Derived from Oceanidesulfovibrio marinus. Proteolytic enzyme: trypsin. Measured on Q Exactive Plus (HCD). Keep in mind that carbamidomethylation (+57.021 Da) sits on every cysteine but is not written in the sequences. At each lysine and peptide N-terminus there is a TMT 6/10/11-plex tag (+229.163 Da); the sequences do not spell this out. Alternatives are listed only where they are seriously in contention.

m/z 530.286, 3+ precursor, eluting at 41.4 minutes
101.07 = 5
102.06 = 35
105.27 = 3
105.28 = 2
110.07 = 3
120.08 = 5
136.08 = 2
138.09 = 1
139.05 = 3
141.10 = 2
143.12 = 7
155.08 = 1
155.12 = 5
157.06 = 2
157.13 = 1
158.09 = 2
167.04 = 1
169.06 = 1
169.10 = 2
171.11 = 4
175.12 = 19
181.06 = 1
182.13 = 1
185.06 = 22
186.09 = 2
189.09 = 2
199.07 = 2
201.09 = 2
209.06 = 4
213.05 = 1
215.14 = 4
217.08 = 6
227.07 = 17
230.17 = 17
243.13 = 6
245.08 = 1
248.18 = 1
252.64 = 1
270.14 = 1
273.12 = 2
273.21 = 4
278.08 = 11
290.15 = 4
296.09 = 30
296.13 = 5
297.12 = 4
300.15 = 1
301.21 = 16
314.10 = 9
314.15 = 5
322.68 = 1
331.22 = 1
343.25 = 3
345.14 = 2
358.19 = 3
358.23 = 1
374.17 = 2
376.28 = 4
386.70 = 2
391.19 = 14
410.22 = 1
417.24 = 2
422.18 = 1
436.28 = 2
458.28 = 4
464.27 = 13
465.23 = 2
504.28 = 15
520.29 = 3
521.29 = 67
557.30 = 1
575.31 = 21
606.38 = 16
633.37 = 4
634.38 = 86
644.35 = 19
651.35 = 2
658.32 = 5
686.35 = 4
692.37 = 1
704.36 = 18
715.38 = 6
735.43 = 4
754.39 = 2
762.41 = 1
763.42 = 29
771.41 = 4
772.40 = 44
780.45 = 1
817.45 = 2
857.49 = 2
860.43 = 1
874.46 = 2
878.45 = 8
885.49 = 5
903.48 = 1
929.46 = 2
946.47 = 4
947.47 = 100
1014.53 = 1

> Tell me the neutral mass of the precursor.
The value is 1587.836 Da, the product of (m/z − 1.00728) and 3.

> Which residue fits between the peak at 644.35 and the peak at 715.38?
The difference is 71.03, which corresponds to alanine (A), residue mass 71.04.

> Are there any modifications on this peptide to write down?
No modifications to list.

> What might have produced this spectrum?
1. IDADAGLEALTDR (prob. 99%)

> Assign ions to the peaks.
[(102.06, "E immonium"), (158.09, "y1-NH3+"), (175.12, "y1+"), (230.17, "whole tag"), (252.64, "y4++"), (273.12, "y2-NH3+"), (290.15, "y2+"), (300.15, "int. GLE"), (343.25, "b1+"), (374.17, "y3-NH3+"), (391.19, "y3+"), (458.28, "b2+"), (504.28, "y4+"), (557.30, "y5-H2O+"), (575.31, "y5+"), (644.35, "b4+"), (686.35, "y6-H2O+"), (704.36, "y6+"), (715.38, "b5+"), (754.39, "b6-H2O+"), (772.40, "b6+"), (817.45, "y7+"), (857.49, "a7+"), (874.46, "y8+"), (885.49, "b7+"), (1014.53, "b8+")]

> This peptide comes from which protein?
FAD-binding oxidoreductase (E8L03_03070, A0ABX6NBJ7), residues 222 to 234 (other genes whose proteins hold it: 1).

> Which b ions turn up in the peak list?
b1, b2, b4, b5, b6, b7 and b8.